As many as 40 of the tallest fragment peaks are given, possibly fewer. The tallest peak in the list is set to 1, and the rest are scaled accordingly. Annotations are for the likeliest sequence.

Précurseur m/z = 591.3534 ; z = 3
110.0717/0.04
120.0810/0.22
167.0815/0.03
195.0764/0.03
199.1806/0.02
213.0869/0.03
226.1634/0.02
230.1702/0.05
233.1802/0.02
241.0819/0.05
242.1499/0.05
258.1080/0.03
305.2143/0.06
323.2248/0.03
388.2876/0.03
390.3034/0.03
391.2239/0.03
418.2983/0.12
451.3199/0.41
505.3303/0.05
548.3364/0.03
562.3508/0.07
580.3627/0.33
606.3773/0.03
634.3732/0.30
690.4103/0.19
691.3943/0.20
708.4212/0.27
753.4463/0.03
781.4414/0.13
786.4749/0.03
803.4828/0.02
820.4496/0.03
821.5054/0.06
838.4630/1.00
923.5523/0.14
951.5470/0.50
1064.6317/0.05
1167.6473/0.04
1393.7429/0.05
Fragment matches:
- 451.3199: y1
- 226.1634: y1^2
- 580.3627: y2
- 708.4212: y3
- 821.5054: y4
- 418.2983: b1
- 505.3303: b2
- 634.3732: b3
- 781.4414: b4
- 838.4630: b5
- 951.5470: b6
- 1064.6317: b7
- 562.3508: y2-H2O
- 690.4103: y3-H2O
- 691.3943: y3-NH3
- 820.4496: b5-H2O
- 390.3034: a1
- 606.3773: a3
- 753.4463: a4
- 923.5523: a6
- 242.1499: int(IQ)
- 258.1080: int(QE)
- 120.0810: imm. F
- 305.2143: cleaved tag
Suggested sequence: [+304.2071]-LSEFGLIQEK[+304.2071]
Match probability: 99%
Other possibilities: nothing close
Elemental formula: C69[13C]14H136N14[15N]4O23; Matched intensity: 89%; Cleavages seen: 9 of 9; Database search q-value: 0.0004; Protein match: Complex I assembly factor ACAD9, mitochondrial (ACAD9, A0A9F2R193); Residues: 328-337; Organism: Python bivittatus; Measured neutral mass: 1771.038 Da; Residues whose order the peaks leave open: none

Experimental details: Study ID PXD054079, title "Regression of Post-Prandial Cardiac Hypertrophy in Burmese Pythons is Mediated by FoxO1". organism=Python bivittatus. The sample: material: heart ventricle tissue; mixed: pooled feeding timepoints (TMT multiplex). Proteolysis: trypsin. The peptides were measured on Q Exactive HF-X. Fragment m/z values are singly charged equivalents where a charge could be assigned, and as recorded otherwise.